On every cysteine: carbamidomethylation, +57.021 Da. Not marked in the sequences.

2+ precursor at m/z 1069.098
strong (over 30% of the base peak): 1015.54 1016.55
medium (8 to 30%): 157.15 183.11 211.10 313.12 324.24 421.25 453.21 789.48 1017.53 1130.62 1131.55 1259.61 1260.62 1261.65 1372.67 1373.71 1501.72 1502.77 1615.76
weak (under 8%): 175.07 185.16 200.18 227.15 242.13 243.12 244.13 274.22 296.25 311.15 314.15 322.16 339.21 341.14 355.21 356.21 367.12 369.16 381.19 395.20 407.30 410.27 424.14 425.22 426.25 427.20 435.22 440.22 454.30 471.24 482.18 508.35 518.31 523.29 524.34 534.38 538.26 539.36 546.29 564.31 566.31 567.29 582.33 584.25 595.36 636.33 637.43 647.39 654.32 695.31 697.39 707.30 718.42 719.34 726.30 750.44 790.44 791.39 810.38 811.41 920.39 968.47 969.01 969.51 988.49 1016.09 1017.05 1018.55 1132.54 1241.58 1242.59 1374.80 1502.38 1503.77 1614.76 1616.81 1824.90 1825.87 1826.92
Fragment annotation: 175.07 y1 +R; 274.22 y2 +V; 421.25 y3 +F; 534.38 y4 +I; 647.39 y5 +L; 718.42 y6 +A; 789.48 y7 +A; 1015.54 y9 +PE; 508.35 y9²⁺; 1130.62 y10 +D; 1259.61 y11 +E; 1372.67 y12 +L; 1501.72 y13 +E; 1614.76 y14 +L; 1824.90 y16 +PI; 185.16 b2 +AL; 313.12 b3 +Q; 410.27 b4 +P; 523.29 b5 +I; 636.33 b6 +L; 1241.58 y11-H2O; 296.25 b3-NH3; 157.15 a2 or y1-H2O; 790.44 y7+i; 1131.55 y10+i; 1260.62 y11+i; 1373.71 y12+i
First choice: ALQPILELEDPEAALIFVR (0.99)
PTMs: none; Formula: C99H161N23O29; Calculated mass: 2136.1831 Da; Share of listed intensity explained: 44%; Protein: RNA helicase (Tery_3732, Q10Y86); Taxon: Trichodesmium erythraeum

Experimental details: organism=Trichodesmium erythraeum IMS101. Sample details: strain: IMS101. Protein cleavage by trypsin. Data were collected on Orbitrap Fusion. Fragments were measured at unit resolution, so match them within 0.5 m/z.